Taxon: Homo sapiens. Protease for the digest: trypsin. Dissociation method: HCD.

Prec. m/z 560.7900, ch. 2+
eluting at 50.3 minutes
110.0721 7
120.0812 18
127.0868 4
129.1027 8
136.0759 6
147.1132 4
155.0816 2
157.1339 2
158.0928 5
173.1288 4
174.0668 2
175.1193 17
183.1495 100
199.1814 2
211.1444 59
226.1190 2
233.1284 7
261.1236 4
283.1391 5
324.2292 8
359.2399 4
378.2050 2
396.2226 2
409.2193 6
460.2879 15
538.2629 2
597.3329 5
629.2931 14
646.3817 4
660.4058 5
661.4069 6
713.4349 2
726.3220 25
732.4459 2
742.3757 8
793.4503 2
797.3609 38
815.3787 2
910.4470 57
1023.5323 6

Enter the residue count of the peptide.
Its length is 10 residues.

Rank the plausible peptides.
1. PIIAGMEFSR: 90%

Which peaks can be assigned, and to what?
immonium F (120.0812), y1-NH3 (158.0928), y1 (175.1193), a2 (183.1495), b2 (211.1444), b3 (324.2292), y3 (409.2193), y4 (538.2629), y6 (726.3220), y7 (797.3609), y8 (910.4470), y9 (1023.5323)

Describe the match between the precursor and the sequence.
Theoretical m/z 560.7946; mass error -8.2 ppm.

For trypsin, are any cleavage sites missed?
No, none.

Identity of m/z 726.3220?
mz=726.3220; ion=y6; description=the last 6 residues (GMEFSR), charge 1+

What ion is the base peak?
For m/z 183.1495, the assignment is a2: the first 2 residues (PI), charge 1+, minus CO.